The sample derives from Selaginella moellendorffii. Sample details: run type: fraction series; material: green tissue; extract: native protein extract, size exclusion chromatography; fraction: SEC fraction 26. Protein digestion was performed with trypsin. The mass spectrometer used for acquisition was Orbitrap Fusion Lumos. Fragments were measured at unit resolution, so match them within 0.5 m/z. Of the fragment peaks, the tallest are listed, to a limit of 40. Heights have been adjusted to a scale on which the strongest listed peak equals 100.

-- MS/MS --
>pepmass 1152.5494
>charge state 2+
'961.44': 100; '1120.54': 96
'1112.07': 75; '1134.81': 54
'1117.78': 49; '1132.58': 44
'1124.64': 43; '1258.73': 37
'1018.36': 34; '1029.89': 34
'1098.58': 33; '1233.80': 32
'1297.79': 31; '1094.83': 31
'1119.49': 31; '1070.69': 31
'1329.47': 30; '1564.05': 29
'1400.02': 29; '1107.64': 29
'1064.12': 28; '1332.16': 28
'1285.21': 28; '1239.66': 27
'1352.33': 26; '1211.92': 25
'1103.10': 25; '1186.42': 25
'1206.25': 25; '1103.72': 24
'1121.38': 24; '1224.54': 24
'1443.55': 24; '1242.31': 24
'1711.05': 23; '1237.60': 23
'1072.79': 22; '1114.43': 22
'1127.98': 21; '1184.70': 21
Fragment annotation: y13 at 1258.73 | y20(2+) at 1018.36 | y16 at 1564.05 | b11 at 1103.72 | y17 at 1711.05 | y11 at 1072.79 | y12-NH3 at 1184.70
Best hit: LGVNPIM(ox)M(ox)SAGELESGNAGEPAK
Confidence: 0.90
Close rivals: none
Calculated monoisotopic mass: 2303.0773 Da | Error: +3.0 ppm | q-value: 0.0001 | Observed mass: 2303.084 Da